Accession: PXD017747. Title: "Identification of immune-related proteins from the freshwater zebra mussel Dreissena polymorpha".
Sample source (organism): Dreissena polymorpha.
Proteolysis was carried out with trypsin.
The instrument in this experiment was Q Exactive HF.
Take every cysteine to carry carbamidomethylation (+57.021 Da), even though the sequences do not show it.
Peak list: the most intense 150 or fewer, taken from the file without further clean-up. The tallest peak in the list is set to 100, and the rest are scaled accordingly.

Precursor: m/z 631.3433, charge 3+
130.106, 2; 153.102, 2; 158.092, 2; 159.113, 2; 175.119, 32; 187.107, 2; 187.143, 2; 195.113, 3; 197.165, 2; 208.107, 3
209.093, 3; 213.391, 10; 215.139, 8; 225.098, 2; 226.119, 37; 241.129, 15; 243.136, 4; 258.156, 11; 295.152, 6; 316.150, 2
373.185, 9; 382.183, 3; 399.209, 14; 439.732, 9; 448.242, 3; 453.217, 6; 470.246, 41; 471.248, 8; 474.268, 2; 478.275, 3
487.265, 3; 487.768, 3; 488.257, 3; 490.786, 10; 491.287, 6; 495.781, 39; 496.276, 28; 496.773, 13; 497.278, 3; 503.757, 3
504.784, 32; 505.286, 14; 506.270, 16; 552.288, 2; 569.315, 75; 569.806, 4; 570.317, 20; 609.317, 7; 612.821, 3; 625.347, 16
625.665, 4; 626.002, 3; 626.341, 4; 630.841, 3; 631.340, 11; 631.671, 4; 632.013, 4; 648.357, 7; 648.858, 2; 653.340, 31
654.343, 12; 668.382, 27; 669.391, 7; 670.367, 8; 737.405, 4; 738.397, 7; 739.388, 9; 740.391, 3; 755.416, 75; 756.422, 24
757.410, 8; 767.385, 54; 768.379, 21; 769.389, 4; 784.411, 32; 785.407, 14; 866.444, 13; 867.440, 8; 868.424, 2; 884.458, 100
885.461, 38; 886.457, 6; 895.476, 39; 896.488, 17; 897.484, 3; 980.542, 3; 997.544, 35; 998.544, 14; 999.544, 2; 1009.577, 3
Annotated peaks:
- 158.092: y1-NH3
- 159.113: SV-CO internal
- 175.119: y1
- 187.107: SV internal
- 225.098: SH internal
- 241.129: b2-NH3
- 258.156: b2
- 295.152: y2-NH3
- 316.150: ESV internal
- 382.183: y3-NH3
- 399.209: y3
- 439.732: b7-NH3^2
- 448.242: b7^2
- 453.217: y4-NH3
- 470.246: y4
- 471.248: y4+i
- 478.275: a4
- 488.257: b4-H2O
- 495.781: b8-H2O^2
- 496.276: b8-NH3^2
- 496.773: b8-NH3^2+i
- 497.278: b8-NH3^2+2i
- 504.784: b8^2
- 505.286: b8^2+i
- 506.270: b4
- 552.288: y5-NH3
- 569.315: y5
- 570.317: y5+i
- 612.821: b10^2
- 625.347: a5
- 625.665: prec-NH3^3
- 626.002: prec-NH3^3+i
- 626.341: prec-NH3^3+2i
- 631.340: prec^3
- 631.671: prec^3+i
- 653.340: b5
- 654.343: b5+i
- 668.382: y6
- 669.391: y6+i
- 737.405: y7-H2O
- 739.388: a6
- 740.391: a6+i
- 755.416: y7
- 756.422: y7+i
- 767.385: b6
- 866.444: y8-H2O
- 867.440: y8-H2O+i
- 884.458: y8
- 885.461: y8+i
- 886.457: y8+2i
- 895.476: b7
- 997.544: y9
- 998.544: y9+i
- 999.544: y9+2i
Top hit: TRFTFNKLESVVASHR (0.99)
Mods: none; Chemical formula: C84H134N26O24; Calculated mass: 1891.0064 Da; Error: +0.9 ppm; Explained intensity: 78%; Source protein: Uncharacterized protein (DPMN_145644, A0A9D4J1D9); Measured neutral mass: 1891.008 Da